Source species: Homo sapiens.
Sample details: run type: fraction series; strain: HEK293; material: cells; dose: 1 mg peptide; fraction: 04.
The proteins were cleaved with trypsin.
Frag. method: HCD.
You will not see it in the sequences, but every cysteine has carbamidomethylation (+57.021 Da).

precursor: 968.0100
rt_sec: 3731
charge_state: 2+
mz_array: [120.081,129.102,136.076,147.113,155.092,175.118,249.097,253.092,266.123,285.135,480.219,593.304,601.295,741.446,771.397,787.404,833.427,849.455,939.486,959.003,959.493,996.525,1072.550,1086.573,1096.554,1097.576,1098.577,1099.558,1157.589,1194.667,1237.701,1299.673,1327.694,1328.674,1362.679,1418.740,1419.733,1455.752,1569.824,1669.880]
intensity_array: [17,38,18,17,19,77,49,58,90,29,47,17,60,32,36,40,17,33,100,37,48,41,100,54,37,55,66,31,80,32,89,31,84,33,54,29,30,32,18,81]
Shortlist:
- HQTLQGLAFPLQPEAQ(deam)R (prob. 90%)
Share of listed intensity explained: 45% | Bonds covered: 8 of 16 | Protein's organism: Homo sapiens | Precursor neutral mass: 1934.005 Da
What each peak is:
939.49: y8
266.12: b2
1327.69: y12
1669.88: y15
1157.59: y10
175.12: y1
601.30: y5
249.10: b2-NH3
959.49: p-NH3^2+
996.53: b9
959.00: p-H2O^2+
849.46: b8
1455.75: y13
120.08: immonium F